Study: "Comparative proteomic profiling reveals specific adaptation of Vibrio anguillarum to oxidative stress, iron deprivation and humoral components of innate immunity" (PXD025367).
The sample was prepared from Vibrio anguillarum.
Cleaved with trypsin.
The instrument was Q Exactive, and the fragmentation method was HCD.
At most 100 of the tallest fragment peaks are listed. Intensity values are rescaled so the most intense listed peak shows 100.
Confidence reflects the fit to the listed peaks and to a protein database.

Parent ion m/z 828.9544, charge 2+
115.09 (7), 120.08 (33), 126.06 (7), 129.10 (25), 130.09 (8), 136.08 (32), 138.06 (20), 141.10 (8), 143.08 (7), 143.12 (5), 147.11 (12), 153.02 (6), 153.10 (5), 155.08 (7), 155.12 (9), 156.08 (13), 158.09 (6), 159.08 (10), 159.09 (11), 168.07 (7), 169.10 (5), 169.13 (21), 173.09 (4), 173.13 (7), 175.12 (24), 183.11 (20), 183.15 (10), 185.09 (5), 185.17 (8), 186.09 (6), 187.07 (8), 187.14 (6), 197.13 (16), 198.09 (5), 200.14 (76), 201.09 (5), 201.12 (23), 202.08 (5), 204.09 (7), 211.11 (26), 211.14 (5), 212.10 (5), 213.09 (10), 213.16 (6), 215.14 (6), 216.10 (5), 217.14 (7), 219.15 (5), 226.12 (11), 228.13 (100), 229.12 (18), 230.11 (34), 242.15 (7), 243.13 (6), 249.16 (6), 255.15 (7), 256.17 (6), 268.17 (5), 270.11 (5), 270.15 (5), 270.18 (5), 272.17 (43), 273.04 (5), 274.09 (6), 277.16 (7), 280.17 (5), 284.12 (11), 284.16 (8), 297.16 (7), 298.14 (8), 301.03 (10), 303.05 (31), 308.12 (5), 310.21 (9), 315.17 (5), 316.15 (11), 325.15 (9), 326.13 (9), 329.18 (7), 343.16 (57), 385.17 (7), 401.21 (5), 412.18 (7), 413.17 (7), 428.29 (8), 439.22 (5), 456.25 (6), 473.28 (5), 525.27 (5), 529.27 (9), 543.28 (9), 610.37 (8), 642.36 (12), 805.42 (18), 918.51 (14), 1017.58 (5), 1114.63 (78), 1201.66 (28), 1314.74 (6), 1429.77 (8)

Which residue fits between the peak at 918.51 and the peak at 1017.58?
The step is 99.07; valine (V) has residue mass 99.07 and matches it.

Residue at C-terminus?
R (arginine).

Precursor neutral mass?
Neutral mass: 1655.894 Da; formula: (m/z − 1.00728) × 2.

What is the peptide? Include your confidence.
{"NLDLSPVLYIQEPR": 0.99}

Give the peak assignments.
Y immonium 136.08, y1-NH3 158.09, internal PV-CO 169.13, internal LS-CO 173.13, y1 175.12, internal LS-H2O 183.11, internal SP 185.09, internal VL-CO 185.17, internal PV 197.13, a2 200.14, internal LS 201.12, b2-NH3 211.11, internal VL 213.16, b2 228.13, internal LD 229.12, internal IQ 242.15, internal LY-CO 249.16, y2-NH3 255.15, y2 272.17, internal LY 277.16, internal SPV 284.16, internal DLS-H2O 298.14, internal PVL 310.21, a3 315.17, internal DLS 316.15, b3-H2O 325.15, b3-NH3 326.13, b3 343.16, y3 401.21, b4-NH3 439.22, b4 456.25, internal PVLY 473.28, b5-H2O 525.27, y4 529.27, b5 543.28, y5 642.36, y6 805.42, y7 918.51, y8 1017.58, y9 1114.63, y10 1201.66, y11 1314.74, y12 1429.77

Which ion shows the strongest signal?
The m/z 228.13 peak is b2, meaning the first 2 residues (NL), charge 1+.

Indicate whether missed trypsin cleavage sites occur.
No missed sites.

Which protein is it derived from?
Glutamate synthase [NADPH] large chain (ERJ77_13185, A0AAW4BEL0), residues 1212 to 1225 (other genes whose proteins hold it: 3).